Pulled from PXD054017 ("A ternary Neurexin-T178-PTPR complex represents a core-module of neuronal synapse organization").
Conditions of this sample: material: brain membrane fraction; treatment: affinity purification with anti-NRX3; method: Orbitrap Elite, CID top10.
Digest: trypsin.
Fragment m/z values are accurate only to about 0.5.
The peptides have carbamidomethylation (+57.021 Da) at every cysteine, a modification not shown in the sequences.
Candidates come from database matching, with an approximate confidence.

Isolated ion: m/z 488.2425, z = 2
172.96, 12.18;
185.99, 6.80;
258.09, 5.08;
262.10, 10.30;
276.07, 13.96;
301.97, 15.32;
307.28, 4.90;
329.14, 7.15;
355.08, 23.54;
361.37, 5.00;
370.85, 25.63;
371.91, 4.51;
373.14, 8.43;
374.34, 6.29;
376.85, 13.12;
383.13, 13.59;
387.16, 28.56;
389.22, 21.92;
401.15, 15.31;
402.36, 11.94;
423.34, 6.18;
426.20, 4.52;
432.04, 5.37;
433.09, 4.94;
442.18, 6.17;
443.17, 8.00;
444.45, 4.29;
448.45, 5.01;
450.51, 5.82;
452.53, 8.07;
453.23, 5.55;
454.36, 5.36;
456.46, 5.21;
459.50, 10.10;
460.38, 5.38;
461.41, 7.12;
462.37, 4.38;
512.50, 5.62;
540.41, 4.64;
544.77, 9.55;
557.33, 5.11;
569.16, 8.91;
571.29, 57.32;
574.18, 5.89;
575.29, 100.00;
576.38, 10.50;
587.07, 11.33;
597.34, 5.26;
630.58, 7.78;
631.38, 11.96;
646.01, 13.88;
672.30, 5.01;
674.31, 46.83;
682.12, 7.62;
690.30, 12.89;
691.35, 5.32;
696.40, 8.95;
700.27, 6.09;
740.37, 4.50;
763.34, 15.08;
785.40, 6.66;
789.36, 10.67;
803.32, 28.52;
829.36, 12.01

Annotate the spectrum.
276.07 (y2), 389.22 (y3), 575.29 (y4), 674.31 (y5), 803.32 (y6), 172.96 (b2), 301.97 (b3), 401.15 (b4), 587.07 (b5), 700.27 (b6), 829.36 (b7), 258.09 (y2-H2O), 785.40 (y6-H2O), 383.13 (b4-H2O), 569.16 (b5-H2O), 373.14 (a4), 672.30 (a6), 576.38 (y4 M+1)

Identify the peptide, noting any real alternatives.
1) GDEVWIEK | secure, 99%

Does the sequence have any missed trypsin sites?
None were missed.

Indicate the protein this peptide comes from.
Complement C1q subcomponent subunit A (C1qa, P98086, Mus musculus), residues 212 to 219 (shared; other genes: 1).

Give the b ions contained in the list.
b2, b3, b4, b5, b6 and b7.